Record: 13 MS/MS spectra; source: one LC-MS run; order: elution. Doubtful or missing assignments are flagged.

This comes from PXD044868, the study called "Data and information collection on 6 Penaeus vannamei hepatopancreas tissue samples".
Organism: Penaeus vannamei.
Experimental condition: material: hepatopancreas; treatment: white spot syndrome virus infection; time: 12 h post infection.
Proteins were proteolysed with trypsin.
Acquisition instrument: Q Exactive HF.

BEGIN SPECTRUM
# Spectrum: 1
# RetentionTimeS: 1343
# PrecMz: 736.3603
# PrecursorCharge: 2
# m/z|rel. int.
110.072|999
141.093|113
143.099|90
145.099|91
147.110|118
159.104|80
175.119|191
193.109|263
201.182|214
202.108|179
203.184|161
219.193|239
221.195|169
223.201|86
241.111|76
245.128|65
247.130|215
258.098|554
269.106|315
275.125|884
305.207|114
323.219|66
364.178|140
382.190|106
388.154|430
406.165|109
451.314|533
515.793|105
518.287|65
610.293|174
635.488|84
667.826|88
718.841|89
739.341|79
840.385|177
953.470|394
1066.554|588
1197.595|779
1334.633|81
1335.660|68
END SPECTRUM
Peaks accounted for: 175.119 (y1) | 610.293 (y5) | 739.341 (y6) | 840.385 (y7) | 953.470 (y8) | 1066.554 (y9) | 1197.595 (y10) | 667.826 (y11²⁺) | 275.125 (b2) | 406.165 (b3) | 388.154 (b3-H2O) | 247.130 (a2) | 241.111 (int HM-CO) | 269.106 (int HM) | 382.190 (int HMI) | 110.072 (H immonium)
Candidate sequences:
1) HHMILTEQGYSR [0.99]
Matched intensity: 60%

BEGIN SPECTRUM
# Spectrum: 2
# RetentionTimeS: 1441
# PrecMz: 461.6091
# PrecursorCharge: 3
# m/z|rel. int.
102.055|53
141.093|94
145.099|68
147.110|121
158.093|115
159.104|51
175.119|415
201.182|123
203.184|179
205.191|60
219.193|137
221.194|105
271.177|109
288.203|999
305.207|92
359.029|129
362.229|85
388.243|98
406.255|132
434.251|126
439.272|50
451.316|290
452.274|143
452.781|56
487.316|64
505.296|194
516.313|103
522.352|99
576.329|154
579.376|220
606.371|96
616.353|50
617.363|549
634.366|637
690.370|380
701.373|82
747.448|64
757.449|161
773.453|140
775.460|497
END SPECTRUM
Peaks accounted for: 451.316 (y1) | 522.352 (y2) | 579.376 (y3) | 439.272 (y6²⁺) | 434.251 (b1) | 505.296 (b2) | 576.329 (b3) | 690.370 (b4) | 406.255 (a1) | 102.055 (E immonium)
Candidate sequences:
1) (itraq8)-EAANLGAK(itraq8) via the M+1 peak [0.90]
Matched intensity: 23%

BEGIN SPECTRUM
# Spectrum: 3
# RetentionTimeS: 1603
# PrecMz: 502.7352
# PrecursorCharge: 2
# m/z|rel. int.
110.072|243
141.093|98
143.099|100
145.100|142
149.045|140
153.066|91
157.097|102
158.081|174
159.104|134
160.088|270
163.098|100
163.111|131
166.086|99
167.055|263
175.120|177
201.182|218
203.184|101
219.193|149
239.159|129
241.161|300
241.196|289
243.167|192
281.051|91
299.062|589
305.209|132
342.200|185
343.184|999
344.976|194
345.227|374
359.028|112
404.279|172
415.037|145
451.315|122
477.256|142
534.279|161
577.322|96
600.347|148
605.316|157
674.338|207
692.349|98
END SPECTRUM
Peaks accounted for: 166.086 (y1) | 477.256 (b2) | 534.279 (b3) | 605.316 (b4) | 692.349 (b5) | 674.338 (b5-H2O) | 577.322 (a4) | 305.209 (whole tag)
Candidate sequences:
1) (itraq8)-GDGASM(ox)F [0.85]
Matched intensity: 14%

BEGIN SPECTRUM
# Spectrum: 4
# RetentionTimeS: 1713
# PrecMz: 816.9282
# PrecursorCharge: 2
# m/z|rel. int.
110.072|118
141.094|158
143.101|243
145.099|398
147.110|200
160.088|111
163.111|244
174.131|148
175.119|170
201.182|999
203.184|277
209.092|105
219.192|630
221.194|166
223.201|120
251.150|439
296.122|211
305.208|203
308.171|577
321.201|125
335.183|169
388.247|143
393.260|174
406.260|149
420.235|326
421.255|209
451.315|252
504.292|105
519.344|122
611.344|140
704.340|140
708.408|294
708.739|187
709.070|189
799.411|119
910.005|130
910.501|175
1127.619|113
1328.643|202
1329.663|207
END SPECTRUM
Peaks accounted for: 451.315 (y1) | 611.344 (y2) | 406.260 (b1) | 519.344 (b2)
Candidate sequences:
1) (itraq8)-TIC(cam)VEDC(cam)K(itraq8) [0.55]

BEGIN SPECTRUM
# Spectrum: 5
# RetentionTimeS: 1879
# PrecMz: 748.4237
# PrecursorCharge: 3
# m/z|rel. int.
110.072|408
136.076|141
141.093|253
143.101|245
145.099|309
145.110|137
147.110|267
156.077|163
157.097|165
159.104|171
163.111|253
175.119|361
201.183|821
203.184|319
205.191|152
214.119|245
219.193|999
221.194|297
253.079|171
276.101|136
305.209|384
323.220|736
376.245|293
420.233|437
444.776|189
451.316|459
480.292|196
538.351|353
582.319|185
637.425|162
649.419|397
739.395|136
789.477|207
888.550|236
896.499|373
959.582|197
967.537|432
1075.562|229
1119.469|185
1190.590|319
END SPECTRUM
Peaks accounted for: 451.316 (y1) | 538.351 (y2) | 637.425 (y3) | 896.499 (y6) | 967.537 (y7) | 789.477 (b5) | 888.550 (b6) | 444.776 (b6²⁺) | 959.582 (b7) | 480.292 (b7²⁺) | 582.319 (b9²⁺) | 276.101 (int AM(ox)G)
Candidate sequences:
1) (itraq8)-KADIGVAM(ox)GIAGSDVSK(itraq8) [0.55]
2) K(itraq8)ADIGVAM(ox)GIAGSDVSK(itraq8) [0.40]

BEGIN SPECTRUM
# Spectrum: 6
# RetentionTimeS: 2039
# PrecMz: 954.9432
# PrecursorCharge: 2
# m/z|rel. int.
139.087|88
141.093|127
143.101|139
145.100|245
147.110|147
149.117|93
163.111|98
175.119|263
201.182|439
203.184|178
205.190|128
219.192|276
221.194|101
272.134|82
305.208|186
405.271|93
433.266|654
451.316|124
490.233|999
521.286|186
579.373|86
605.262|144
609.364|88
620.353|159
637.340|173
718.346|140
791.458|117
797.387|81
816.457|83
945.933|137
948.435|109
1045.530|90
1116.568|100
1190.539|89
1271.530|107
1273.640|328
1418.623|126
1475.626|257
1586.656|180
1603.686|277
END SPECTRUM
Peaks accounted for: 175.119 (y1) | 490.233 (y4) | 605.262 (y5) | 718.346 (y6) | 948.435 (y8) | 1271.530 (y10) | 1418.623 (y11) | 1475.626 (y12) | 433.266 (b1) | 797.387 (b4) | 1190.539 (b7) | 272.134 (y2-NH3) | 405.271 (a1) | 609.364 (a3) | 945.933 (precursor-NH3²⁺)
Candidate sequences:
1) (itraq8)-QGFC(cam)YTEIN(deam)SNNR via the M+1 peak [0.90]
Matched intensity: 45%

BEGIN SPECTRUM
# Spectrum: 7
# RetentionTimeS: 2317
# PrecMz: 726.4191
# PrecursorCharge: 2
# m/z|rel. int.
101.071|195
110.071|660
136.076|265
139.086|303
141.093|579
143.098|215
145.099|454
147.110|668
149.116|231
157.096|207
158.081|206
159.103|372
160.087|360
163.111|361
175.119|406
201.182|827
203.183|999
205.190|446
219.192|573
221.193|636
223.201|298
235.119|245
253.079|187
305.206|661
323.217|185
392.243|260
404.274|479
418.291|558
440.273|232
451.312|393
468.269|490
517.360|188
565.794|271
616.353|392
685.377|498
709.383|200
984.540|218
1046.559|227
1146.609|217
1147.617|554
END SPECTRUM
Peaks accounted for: 175.119 (y1) | 136.076 (Y immonium)
Candidate sequences:
1) (itraq8)-GRTEVLGPYR [0.20]
2) (itraq8)-YFGLESK(itraq8) [0.10]

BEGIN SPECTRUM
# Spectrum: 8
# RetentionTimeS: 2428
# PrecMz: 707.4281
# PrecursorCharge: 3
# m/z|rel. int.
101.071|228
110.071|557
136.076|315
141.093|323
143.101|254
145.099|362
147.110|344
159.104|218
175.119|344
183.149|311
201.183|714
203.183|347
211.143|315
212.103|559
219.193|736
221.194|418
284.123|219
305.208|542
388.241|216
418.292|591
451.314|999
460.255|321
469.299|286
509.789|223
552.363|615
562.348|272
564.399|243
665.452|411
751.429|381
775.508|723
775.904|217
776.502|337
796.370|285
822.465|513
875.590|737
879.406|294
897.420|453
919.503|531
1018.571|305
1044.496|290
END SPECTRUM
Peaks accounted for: 451.314 (y1) | 552.363 (y2) | 665.452 (y3) | 875.590 (y5) | 562.348 (b2) | 919.503 (b5) | 460.255 (b5²⁺) | 1018.571 (b6) | 509.789 (b6²⁺) | 101.071 (Q immonium)
Candidate sequences:
1) K(itraq8)ELEDVVQPIITK(itraq8) [0.90]
2) (itraq8)-KELEDVVQPIITK(itraq8) [0.05]
Matched intensity: 28%

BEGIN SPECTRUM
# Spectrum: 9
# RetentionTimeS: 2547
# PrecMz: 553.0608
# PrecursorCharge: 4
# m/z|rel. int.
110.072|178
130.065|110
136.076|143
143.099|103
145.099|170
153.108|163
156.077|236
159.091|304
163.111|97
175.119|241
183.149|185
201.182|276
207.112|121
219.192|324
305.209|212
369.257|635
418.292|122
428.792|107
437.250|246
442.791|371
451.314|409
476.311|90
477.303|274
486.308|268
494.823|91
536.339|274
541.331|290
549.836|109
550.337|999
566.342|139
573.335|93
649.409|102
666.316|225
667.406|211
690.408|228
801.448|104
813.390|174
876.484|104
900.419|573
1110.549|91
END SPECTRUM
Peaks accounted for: 175.119 (y1) | 437.250 (y3) | 666.316 (y5) | 813.390 (y6) | 900.419 (y7) | 1110.549 (y9) | 369.257 (b1²⁺) | 442.791 (b2²⁺) | 486.308 (b3²⁺) | 550.337 (b4²⁺) | 477.303 (b3-H2O²⁺) | 541.331 (b4-H2O²⁺) | 690.408 (b7-NH3²⁺) | 136.076 (Y immonium) | 305.209 (whole tag)
Candidate sequences:
1) (itraq8)-K(itraq8)FSQPLSFNDYVR [0.99]
Matched intensity: 54%

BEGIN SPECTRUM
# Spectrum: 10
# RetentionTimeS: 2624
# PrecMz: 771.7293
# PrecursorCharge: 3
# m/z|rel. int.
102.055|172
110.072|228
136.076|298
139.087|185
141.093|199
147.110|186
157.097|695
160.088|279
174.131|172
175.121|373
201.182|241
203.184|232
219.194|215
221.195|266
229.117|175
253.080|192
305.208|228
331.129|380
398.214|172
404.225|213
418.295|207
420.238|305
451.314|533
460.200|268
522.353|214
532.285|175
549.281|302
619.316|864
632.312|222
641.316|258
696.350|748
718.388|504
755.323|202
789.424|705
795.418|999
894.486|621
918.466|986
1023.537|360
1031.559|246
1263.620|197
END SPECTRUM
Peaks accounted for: 175.121 (y1) | 404.225 (y4) | 532.285 (y5) | 619.316 (y6) | 718.388 (y7) | 789.424 (y8) | 918.466 (y9) | 1031.559 (y10) | 420.238 (b1) | 549.281 (b2) | 696.350 (b3) | 795.418 (b4) | 894.486 (b5) | 1023.537 (b6) | 1263.620 (b9-H2O) | 229.117 (int VE) | 102.055 (E immonium)
Candidate sequences:
1) (itraq8)-DEFVVEGNSIEAVSQSAAR via the M+1 peak [0.99]
Matched intensity: 57%

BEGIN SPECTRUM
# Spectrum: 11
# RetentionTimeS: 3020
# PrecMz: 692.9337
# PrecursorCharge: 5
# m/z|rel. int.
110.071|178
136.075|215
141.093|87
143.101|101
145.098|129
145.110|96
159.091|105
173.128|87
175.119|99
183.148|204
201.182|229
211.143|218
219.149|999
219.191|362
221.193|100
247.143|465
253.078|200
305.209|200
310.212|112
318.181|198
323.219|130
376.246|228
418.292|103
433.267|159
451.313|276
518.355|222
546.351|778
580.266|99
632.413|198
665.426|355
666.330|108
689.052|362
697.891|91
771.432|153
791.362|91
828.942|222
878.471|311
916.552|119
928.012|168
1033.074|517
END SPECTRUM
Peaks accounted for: 175.119 (y1) | 666.330 (y6) | 580.266 (b2) | 791.362 (b5) | 110.071 (H immonium) | 136.075 (Y immonium)
Candidate sequences:
1) (itraq8)-DC(cam)PGGYSLVGDQC(cam)LMFVNHLNLPHGEAR [0.50]

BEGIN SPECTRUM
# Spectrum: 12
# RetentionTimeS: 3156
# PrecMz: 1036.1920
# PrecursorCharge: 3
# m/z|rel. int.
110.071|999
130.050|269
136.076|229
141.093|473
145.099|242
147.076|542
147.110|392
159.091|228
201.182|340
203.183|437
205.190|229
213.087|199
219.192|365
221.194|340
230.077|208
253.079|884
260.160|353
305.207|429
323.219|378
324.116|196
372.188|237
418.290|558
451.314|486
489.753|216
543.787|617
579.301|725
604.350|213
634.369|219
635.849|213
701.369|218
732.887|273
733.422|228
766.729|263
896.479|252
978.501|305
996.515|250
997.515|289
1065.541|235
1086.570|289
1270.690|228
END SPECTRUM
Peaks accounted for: 147.076 (y1) | 260.160 (y2) | 418.290 (b1) | 634.369 (b3) | 1086.570 (b7) | 543.787 (b7²⁺) | 579.301 (b8²⁺) | 1270.690 (b9) | 635.849 (b9²⁺) | 732.887 (b11²⁺) | 896.479 (b14²⁺) | 1065.541 (b17²⁺) | 130.050 (y1-NH3) | 230.077 (int DN) | 110.071 (H immonium)
Candidate sequences:
1) (itraq8)-ISEVTHDAIHGLVDNSHVSFVGNNIQ [0.90]
Matched intensity: 43%

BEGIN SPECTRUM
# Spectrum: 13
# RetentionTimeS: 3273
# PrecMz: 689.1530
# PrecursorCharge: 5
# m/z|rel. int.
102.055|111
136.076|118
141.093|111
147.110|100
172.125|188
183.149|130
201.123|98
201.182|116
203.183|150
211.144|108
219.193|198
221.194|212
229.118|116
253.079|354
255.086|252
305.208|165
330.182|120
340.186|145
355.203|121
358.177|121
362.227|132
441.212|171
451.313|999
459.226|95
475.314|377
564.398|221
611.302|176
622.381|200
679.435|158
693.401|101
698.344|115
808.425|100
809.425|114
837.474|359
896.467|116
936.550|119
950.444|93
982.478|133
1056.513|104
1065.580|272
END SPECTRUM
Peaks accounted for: 451.313 (y1) | 564.398 (y2) | 679.435 (y3) | 896.467 (y5) | 1056.513 (y6) | 698.344 (y9²⁺) | 362.227 (b1) | 475.314 (b2) | 622.381 (b3) | 837.474 (b5) | 936.550 (b6) | 1065.580 (b7) | 183.149 (int PL-CO) | 201.123 (int LS) | 211.144 (int PL) | 229.118 (int VE) | 340.186 (int PLE) | 611.302 (int PN(deam)GIID) | 102.055 (E immonium) | 305.208 (whole tag)
Candidate sequences:
1) (itraq8)-GIFSQVEPN(deam)GIIDLSGNPLEC(cam)GC(cam)DLK(itraq8) [0.75]
2) (itraq8)-GIFSQVEPNGIIDLSGN(deam)PLEC(cam)GC(cam)DLK(itraq8) [0.10]